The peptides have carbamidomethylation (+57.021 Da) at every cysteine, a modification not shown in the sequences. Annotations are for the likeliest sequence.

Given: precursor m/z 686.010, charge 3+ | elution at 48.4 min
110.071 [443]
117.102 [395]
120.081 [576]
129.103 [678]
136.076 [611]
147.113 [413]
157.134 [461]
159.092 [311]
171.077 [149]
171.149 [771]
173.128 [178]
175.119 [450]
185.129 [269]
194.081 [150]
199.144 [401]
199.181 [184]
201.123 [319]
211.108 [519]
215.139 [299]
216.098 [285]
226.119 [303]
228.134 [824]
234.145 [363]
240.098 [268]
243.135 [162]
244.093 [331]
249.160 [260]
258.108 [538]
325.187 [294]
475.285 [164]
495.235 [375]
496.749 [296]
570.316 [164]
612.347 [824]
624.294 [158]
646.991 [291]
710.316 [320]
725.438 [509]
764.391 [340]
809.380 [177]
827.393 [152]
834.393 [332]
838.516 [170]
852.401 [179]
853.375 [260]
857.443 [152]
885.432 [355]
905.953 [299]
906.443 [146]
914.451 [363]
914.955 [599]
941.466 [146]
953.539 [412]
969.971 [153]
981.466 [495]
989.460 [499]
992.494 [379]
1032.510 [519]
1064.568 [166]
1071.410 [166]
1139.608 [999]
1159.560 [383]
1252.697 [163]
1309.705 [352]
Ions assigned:
m/z 110.071: imm. H
m/z 129.103: y1-H2O
m/z 147.113: y1
m/z 211.108: b2-NH3
m/z 228.134: b2
m/z 234.145: y2
m/z 475.285: y4
m/z 570.316: y10²⁺
m/z 612.347: y5
m/z 725.438: y6
m/z 838.516: y7
m/z 857.443: y16²⁺
m/z 905.953: y17-H2O²⁺
m/z 906.443: y17-NH3²⁺
m/z 914.955: y17²⁺
m/z 953.539: y8
m/z 969.971: y18-H2O²⁺
m/z 1064.568: y9-H2O
m/z 1139.608: y10
m/z 1252.697: y11
m/z 1309.705: y12
Best hit: VQDTSN(+0.98)TGLGEDIIHQLSK (prob. 98%)
PTMs: deamidation on N6
Elemental formula: C86H142N24O34
Explained intensity: 38%
Organism: Homo sapiens
Measured neutral mass: 2055.008 Da
Residues whose order the peaks leave open: V1-Q2, T4-T7, G10-E11, Q16-L17

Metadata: The sample comes from Homo sapiens. Protein digestion was performed with trypsin. Dissociation method: HCD.